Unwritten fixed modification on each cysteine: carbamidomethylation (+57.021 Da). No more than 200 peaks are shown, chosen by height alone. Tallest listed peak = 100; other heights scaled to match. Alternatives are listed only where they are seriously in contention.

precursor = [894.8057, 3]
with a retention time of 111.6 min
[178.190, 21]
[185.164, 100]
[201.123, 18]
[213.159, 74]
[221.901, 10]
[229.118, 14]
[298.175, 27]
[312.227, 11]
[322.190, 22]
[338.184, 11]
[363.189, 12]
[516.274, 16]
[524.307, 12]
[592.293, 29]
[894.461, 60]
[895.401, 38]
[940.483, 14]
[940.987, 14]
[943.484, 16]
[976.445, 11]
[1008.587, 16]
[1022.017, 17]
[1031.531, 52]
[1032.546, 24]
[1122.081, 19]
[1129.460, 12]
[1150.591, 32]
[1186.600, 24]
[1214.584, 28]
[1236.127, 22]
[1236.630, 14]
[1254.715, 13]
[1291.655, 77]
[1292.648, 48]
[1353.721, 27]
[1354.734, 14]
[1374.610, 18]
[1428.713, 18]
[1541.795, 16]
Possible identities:
  VIVETVYTHVLHPYPTQITQSEK (strong)
Precursor error: -4.2 ppm
Explained intensity: 51%
Cleavages seen: 8 of 22
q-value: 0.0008
From protein: Dolichyl-diphosphooligosaccharide--protein glycosyltransferase subunit 1 (RPN1, P04843)
Location: 129-151
Protein's organism: Homo sapiens
Neutral mass: 2681.395 Da
Peptide ends: one end was not made by the enzyme
Ions assigned:
a2: 185.164
TV internal: 201.123
b2: 213.159
VE internal: 229.118
b3: 312.227
THV internal: 338.184
y3: 363.189
y9 2+: 516.274
b5-H2O: 524.307
y5: 592.293
y9: 1031.531
b11: 1254.715
y11: 1291.655
y11 isotope: 1292.648
y12: 1428.713
y13: 1541.795

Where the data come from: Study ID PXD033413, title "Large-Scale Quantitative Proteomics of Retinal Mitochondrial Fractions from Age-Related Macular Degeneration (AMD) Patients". Source species: Homo sapiens. Sample conditions: material: retinal pigment epithelium, organelle-enriched fraction; clinical group: early AMD (Minnesota Grading System stage 2). Protein cleavage by trypsin. Mass spectrometer used: Orbitrap Fusion Lumos.